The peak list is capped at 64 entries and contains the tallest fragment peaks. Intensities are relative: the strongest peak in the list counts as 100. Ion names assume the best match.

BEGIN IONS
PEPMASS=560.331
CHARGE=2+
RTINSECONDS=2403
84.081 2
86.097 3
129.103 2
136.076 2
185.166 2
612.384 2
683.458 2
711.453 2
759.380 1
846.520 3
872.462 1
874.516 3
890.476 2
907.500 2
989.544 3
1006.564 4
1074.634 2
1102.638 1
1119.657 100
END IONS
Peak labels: imm K-NH3 84.081, imm L/I 86.097, imm Y 136.076, a2 185.166, b5 612.384, a6 683.458, b6 711.453, a7 846.520, b7 874.516, y7-NH3 890.476, y7 907.500, p 1119.657
Match: VIDRKVYNI
Confidence: 0.85
Competing matches: another sequence or form (0.15)
Modified residues: none | Calculated monoisotopic mass: 1118.6448 Da | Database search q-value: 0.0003 | Neutral mass: 1118.647 Da

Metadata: The material is from Homo sapiens. Sample conditions: run type: fraction series; strain: SK-N-MC expressing HLA-A*02:01; material: cells; health: Ewing sarcoma; treatment: untreated; extract: HLA class I peptides (bb7.2 immunoprecipitation); fraction: 7. Which protease was used? None; the peptides were measured undigested. Instrument: Orbitrap Fusion.